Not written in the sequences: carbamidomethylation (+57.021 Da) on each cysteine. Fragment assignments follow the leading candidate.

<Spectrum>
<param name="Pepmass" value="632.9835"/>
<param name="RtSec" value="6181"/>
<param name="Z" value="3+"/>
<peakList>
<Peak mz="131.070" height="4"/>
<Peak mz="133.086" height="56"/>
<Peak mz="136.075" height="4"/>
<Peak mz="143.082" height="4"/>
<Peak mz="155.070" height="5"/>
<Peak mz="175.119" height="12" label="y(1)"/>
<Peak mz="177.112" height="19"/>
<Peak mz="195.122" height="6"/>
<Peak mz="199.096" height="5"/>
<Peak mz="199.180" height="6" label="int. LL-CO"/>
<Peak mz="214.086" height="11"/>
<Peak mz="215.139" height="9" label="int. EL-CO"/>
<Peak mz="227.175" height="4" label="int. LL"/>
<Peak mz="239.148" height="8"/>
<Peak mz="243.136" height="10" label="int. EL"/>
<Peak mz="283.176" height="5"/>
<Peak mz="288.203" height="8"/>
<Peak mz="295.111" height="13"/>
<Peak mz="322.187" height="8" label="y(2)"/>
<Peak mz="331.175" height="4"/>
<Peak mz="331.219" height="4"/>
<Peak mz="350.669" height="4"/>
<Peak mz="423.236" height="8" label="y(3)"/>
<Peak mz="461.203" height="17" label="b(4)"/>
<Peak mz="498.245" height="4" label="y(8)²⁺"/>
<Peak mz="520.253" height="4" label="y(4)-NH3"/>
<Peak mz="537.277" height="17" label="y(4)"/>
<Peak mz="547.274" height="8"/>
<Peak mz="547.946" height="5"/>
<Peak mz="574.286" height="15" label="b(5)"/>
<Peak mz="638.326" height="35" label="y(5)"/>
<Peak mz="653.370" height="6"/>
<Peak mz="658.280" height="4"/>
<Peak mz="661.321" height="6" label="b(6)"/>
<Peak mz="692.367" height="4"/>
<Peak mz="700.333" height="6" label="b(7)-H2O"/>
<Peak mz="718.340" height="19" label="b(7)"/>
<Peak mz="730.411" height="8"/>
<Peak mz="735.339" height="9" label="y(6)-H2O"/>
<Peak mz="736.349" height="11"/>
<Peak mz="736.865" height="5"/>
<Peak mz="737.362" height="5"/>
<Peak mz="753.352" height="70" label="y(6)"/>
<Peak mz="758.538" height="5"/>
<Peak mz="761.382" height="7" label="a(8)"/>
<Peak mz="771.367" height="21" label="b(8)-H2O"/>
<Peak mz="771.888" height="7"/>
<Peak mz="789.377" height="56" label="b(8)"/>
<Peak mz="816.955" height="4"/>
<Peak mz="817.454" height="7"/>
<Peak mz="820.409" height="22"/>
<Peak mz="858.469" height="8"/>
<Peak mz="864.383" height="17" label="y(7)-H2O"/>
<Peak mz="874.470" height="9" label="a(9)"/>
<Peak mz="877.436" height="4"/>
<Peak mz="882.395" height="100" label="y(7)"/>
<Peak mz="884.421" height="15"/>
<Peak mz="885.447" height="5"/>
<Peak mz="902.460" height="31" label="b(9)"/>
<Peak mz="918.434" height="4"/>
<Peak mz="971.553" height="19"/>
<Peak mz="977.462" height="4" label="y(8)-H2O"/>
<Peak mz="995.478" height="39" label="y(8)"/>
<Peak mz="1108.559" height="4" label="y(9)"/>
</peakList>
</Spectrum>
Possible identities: {"PSFELSGALLEDTNTFR": "very high"}
Mods: none
Calculated monoisotopic mass: 1895.9265 Da
Precursor mass error: +1.1 ppm
Matched intensity: 64%
Bonds covered: 13 of 16
Protein: Smad nuclear-interacting protein 1 (SNIP1, Q8TAD8)
Location: 224-240
Order taken from the database: P1-E4

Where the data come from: Biological source: Homo sapiens. Conditions of this sample: strain: U2OS; treatment: hydroxyurea; time: 24 h; extract: His10-SUMO-2 conjugate purification (denaturing). Protease: trypsin. The technique used to fragment the peptides was HCD.